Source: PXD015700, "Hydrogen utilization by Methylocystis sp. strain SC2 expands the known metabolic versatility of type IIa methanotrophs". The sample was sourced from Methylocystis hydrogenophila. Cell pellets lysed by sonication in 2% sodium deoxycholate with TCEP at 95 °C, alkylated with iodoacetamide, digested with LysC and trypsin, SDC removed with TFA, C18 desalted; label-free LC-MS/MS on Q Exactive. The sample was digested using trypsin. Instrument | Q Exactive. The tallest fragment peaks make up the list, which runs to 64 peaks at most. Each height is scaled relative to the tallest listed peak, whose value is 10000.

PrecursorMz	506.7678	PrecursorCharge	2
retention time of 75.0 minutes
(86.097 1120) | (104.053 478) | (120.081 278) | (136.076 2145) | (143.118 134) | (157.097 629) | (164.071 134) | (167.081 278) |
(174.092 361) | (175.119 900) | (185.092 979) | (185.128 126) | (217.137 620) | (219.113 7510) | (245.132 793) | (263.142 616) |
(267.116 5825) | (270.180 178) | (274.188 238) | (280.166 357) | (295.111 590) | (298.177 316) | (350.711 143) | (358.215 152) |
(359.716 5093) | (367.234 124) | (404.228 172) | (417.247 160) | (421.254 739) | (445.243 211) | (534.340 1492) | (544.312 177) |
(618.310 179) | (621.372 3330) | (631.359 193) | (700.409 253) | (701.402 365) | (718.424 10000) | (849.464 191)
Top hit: YMPSLFVR [99%]
Calculated mass: 1011.5212 Da | Precursor error: -0.1 ppm | Intensity explained: 76% | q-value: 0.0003 | Order taken from the database: none
Annotated peaks: y6 at 718.424, a2 at 267.116, y6++ at 359.716, y5 at 621.372, Imm-Y at 136.076, y4 at 534.340, Imm-L/I at 86.097, internal-PS at 185.092, y1 at 175.119, y3 at 421.254, internal-PS-CO at 157.097, b2 at 295.111, Imm-M at 104.053, y6-NH3 at 701.402, internal-PSL-H2O at 280.166, internal-PSL at 298.177, Imm-F at 120.081, internal-PS-H2O at 167.081, y6-H2O at 700.409, y2 at 274.188, internal-PSLF at 445.243, y7 at 849.464, internal-PSLFV at 544.312, y3-NH3 at 404.228, y6-H2O++ at 350.711